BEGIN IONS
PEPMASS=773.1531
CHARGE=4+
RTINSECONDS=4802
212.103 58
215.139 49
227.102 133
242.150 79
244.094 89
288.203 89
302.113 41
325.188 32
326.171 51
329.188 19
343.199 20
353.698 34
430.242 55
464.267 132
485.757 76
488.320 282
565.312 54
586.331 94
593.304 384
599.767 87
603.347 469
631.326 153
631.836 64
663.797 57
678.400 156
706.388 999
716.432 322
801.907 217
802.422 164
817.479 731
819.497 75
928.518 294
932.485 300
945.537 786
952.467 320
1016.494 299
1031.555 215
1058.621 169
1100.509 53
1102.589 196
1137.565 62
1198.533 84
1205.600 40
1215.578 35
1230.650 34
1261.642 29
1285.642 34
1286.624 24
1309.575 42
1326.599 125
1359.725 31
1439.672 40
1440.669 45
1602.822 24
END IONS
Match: RTATYLPEVAKEQDWDQIQTIDSLLR (very strong)
Modified residues: none
Molecular formula: C136H217N37O45
Calculated mass: 3088.5829 Da
Precursor error: +0.1 ppm
Share of listed intensity explained: 81%
Bond coverage: 16 of 25
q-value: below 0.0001
Source protein: AMMECR1-like protein (Ammecr1l, Q8JZZ6)
Residues: 229-254
Organism: Mus musculus
Assignments: 215.14 (internal TI), 227.10 (internal PE), 242.15 (internal QI), 244.09 (internal QD), 288.20 (y2), 302.11 (internal DW), 325.19 (internal IQT-H2O), 326.17 (internal PEV), 343.20 (internal IQT), 353.70 (b6²⁺), 430.24 (b4), 464.27 (y8-H2O²⁺), 488.32 (y4), 565.31 (a5), 593.30 (b5), 603.35 (y5), 706.39 (b6), 716.43 (y6), 801.91 (b14²⁺), 817.48 (y7), 928.52 (y8-NH3), 932.49 (b8), 945.54 (y8), 952.47 (b16²⁺), 1016.49 (b17²⁺), 1031.56 (b9), 1058.62 (y9), 1102.59 (b10), 1359.73 (b12), 1602.82 (b14)

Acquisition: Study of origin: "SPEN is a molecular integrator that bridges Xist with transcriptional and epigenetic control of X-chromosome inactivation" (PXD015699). The biological source of the sample is Mus musculus. The sample: material: nuclear extract; extract: GFP-trap immunoprecipitate. Proteins were subjected to digestion with trypsin. For these measurements the instrument was Q Exactive HF-X and fragmentation was done by HCD.